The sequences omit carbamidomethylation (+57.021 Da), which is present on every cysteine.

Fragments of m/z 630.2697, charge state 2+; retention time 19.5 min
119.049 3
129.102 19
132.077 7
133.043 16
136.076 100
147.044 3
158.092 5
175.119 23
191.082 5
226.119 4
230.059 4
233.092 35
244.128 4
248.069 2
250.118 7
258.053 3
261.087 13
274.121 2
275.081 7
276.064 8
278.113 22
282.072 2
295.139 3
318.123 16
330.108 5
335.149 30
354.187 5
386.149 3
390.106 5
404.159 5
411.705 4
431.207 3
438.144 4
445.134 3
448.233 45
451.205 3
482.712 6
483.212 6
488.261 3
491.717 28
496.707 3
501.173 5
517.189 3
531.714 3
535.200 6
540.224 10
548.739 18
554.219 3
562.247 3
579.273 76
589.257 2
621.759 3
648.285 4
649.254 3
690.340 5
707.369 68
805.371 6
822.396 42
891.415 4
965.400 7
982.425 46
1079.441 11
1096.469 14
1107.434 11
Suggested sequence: YNCDKMICR
Assignment confidence: secure
Molecular formula: C50H82N16O16S3; Calculated mass: 1258.5257 Da; Explained intensity: 82%; Cleavages seen: 8 of 8; Measured neutral mass: 1258.525 Da
Annotation:
mz,ion
133.043,C(cam) immonium
136.076,Y immonium
158.092,y1-NH3
175.119,y1
244.128,int. DK
248.069,int. CD-CO
250.118,a2
261.087,b2-NH3
274.121,int. IC
275.081,int. NC
276.064,int. CD
278.113,b2
318.123,y2-NH3
335.149,y2
354.187,y5²⁺
390.106,int. NCD
404.159,int. CDK
411.705,y6²⁺
431.207,y3-NH3
438.144,b3
448.233,y3
482.712,y7-H2O²⁺
483.212,y7-H2O²⁺+i
491.717,y7²⁺
535.200,int. CDKM
540.224,y8-NH3²⁺
548.739,y8²⁺
562.247,y4-NH3
579.273,y4
621.759,precursor-NH3²⁺
690.340,y5-NH3
707.369,y5
805.371,y6-NH3
822.396,y6
965.400,y7-NH3
982.425,y7
1079.441,y8-NH3
1096.469,y8

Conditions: Peptide fragmentation: HCD. Sample: chemically synthesised peptides.